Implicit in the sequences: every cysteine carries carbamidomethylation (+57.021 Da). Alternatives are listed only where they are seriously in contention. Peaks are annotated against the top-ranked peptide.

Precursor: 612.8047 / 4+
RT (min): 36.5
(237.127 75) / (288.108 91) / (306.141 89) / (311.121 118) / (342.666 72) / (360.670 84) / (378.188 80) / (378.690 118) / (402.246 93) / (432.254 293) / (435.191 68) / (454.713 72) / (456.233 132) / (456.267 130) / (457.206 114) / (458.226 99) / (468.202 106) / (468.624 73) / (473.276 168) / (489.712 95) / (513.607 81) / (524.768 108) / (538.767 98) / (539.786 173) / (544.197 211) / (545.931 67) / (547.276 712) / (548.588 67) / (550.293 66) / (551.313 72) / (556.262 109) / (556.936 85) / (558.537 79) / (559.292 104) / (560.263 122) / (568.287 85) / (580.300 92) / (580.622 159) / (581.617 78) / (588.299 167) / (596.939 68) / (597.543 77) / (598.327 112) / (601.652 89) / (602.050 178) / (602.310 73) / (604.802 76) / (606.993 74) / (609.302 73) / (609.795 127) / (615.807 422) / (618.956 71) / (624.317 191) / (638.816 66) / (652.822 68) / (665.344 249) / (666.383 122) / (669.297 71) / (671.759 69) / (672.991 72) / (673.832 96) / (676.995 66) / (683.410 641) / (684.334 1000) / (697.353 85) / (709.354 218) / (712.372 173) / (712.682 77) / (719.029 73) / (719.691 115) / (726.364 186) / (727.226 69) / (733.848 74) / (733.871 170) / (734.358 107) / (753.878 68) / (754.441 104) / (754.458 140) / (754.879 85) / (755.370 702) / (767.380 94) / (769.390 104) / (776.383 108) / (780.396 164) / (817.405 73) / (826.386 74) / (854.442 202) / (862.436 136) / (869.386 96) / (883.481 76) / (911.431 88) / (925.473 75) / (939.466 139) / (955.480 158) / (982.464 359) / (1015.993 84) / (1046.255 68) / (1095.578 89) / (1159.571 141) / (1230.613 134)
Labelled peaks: b_6+++ = 237.13 | int GFT = 306.14 | y_6++ = 342.67 | y_7++ = 378.19 | y_4 = 432.25 | y_5 = 547.28 | y_16+++ = 556.94 | b_10++ = 560.26 | y_11++ = 580.30 | y_17+++ = 580.62 | b_11++ = 609.80 | y_12++ = 615.81 | y_18+++ = 618.96 | y_13++ = 665.34 | b_19+++ = 672.99 | b_13++ = 673.83 | y_6 = 684.33 | b_6 = 709.35 | y_14++ = 733.87 | y_7 = 755.37 | y_15++ = 769.39 | b_7 = 780.40 | y_16-NH3++ = 826.39 | y_8 = 854.44 | b_8 = 911.43 | y_9 = 955.48 | b_9 = 982.46 | y_11 = 1159.57 | y_12 = 1230.61
Possible sequences: {"HIK[+43.0058]ATDAMAHVAGFTVAHDVSAR": "more likely than not", "[+43.0058]-HIKATDAMAHVAGFTVAHDVSAR": "less likely"}
The site of the modification is ambiguous.
Precursor neutral mass: 2447.190 Da

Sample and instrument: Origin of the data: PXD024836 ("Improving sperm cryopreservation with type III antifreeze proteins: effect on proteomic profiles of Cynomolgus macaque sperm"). Recorded for this sample: organism: Macaca fascicularis; material: sperm. Proteins were digested with trypsin. The spectra were recorded on timsTOF Pro.